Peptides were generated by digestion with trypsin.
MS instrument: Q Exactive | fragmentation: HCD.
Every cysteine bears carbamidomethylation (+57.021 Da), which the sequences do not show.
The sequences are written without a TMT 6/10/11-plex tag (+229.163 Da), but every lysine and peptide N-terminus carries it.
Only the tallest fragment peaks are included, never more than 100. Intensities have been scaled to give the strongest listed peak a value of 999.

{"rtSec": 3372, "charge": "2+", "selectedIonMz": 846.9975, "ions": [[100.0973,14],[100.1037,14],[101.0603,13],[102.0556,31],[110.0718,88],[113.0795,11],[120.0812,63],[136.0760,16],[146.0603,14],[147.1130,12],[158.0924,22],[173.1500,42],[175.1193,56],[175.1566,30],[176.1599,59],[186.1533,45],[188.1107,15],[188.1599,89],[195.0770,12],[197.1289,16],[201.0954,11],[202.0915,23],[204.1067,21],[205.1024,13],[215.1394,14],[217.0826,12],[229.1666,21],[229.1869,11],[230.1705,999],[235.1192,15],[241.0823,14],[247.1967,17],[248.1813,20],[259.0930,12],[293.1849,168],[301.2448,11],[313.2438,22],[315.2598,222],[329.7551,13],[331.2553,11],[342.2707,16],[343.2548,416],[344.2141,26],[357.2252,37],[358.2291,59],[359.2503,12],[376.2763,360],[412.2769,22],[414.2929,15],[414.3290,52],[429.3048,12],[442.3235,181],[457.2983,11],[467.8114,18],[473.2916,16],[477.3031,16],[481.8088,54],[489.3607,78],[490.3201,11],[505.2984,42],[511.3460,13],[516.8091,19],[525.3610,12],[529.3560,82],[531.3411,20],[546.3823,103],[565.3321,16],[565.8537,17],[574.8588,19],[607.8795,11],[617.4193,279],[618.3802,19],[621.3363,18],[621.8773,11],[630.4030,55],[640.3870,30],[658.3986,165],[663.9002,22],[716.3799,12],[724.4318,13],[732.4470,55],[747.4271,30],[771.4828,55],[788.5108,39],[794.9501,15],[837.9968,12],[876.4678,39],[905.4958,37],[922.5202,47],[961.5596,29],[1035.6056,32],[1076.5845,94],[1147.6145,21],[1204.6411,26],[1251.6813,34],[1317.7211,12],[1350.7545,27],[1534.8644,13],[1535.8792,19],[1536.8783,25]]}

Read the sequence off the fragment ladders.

Precursor m/z = 846.9975, charge = 2+, neutral mass = 1691.980 Da.

The y series is read from the C-terminus and starts from water plus a proton (19.018):
y1 376.2763: +357.2585 = K(+229.16)
y2 489.3607: +113.0844 = L/I
y3 546.3823: +57.0216 = G
y4 617.4193: +71.0370 = A
y5 732.4470: +115.0277 = D
y6 922.5202: +190.0732 = W(+3.99)
y7 1035.6056: +113.0854 = L/I
y9 1251.6813: +216.0757 = a mass that would fit D + T, or E + S
y10 1350.7545: +99.0732 = V
What remains between the final y ion and the whole peptide (MH+)? 342.23 = L/I with the terminal +229.16

b ions: N-terminus first, starting mass one proton (1.007):
b1 343.2548: +342.2475 = L/I with the terminal +229.16
b2 442.3235: +99.0687 = V
b3 529.3560: +87.0325 = S
b4 658.3986: +129.0426 = E
b5 771.4828: +113.0842 = L/I
b6 961.5596: +190.0768 = W(+3.99)
b7 1076.5845: +115.0249 = D
b8 1147.6145: +71.0300 = A
b9 1204.6411: +57.0266 = G
b10 1317.7211: +113.0800 = L/I
MH+ minus water minus the last b ion: 357.26 = K(+229.16)

The matching sequence is LVSELW(kyn)DAGIK, which has a calculated mass of 1691.986 Da. The mass differences alone cannot distinguish L from I.

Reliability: high
Interpreted peaks: 230.17 is intact tag | 343.25 is b1+ | 376.28 is y1+ | 617.42 is y4+ | 315.26 is a1+ | 442.32 is b2+ | 658.40 is b4+ | 546.38 is y3+ | 1076.58 is b7+ | 529.36 is b3+ | 489.36 is y2+ | 630.40 is a4+ | 732.45 is y5+ | 771.48 is b5+ | 414.33 is a2+ | 922.52 is y6+ | 905.50 is y6-NH3+ | 1251.68 is y9+ | 1035.61 is y7+ | 102.06 is imm E | 640.39 is b4-H2O+ | 961.56 is b6+ | 1350.75 is y10+ | 1204.64 is b9+ | 1147.61 is b8+ | 511.35 is b3-H2O+ | 359.25 is y1-NH3+ | 1317.72 is b10+ | 838.00 is parent-H2O++ | 217.08 is internal SE